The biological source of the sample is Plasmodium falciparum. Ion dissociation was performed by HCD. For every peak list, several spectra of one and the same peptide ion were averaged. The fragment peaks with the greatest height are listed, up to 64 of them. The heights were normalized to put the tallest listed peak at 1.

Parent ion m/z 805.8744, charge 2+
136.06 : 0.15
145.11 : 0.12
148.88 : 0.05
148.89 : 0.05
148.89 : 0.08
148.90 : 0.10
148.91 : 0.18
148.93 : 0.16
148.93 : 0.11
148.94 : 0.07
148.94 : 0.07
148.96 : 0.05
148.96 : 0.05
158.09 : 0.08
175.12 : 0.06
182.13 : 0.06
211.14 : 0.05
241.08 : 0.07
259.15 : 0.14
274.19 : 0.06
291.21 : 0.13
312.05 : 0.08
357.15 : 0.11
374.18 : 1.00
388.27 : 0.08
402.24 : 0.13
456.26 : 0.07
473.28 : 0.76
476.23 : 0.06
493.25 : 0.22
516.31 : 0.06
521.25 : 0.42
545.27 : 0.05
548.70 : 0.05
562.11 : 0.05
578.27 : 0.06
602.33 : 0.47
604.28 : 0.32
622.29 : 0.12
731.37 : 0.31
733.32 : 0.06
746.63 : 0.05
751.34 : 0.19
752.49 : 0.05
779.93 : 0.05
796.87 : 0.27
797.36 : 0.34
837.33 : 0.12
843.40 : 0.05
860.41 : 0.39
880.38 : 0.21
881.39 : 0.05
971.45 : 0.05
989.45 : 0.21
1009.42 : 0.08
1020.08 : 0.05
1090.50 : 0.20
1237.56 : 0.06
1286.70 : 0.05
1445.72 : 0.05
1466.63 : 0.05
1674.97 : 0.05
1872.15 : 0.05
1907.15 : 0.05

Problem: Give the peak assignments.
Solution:
374.18	b2
473.28	y4
602.33	y5
521.25	b3
860.41	y7
797.36	prec-NH3++
604.28	b4-H2O
731.37	y6
796.87	prec-H2O++
493.25	a3
989.45	y8
880.38	b6
1090.50	y9
751.34	b5
259.15	b1
402.24	y3
145.11	intact tag
622.29	b4
357.15	b2-NH3
1009.42	b7
158.09	y1-NH3
456.26	y4-NH3
274.19	y2
175.12	y1
733.32	b5-H2O
1237.56	y10
971.45	y8-H2O
843.40	y7-NH3
881.39	b6 M+1

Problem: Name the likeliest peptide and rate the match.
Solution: [iTRAQ4plex]-NDFTEEEEAQVR
ID confidence: 0.99

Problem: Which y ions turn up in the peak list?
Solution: y1, y2, y3, y4, y5, y6, y7, y8, y9 and y10.

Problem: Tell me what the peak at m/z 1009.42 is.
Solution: The peak at m/z 1009.42 is the ion b7, which here means the first 7 residues (NDFTEEE), charge 1+.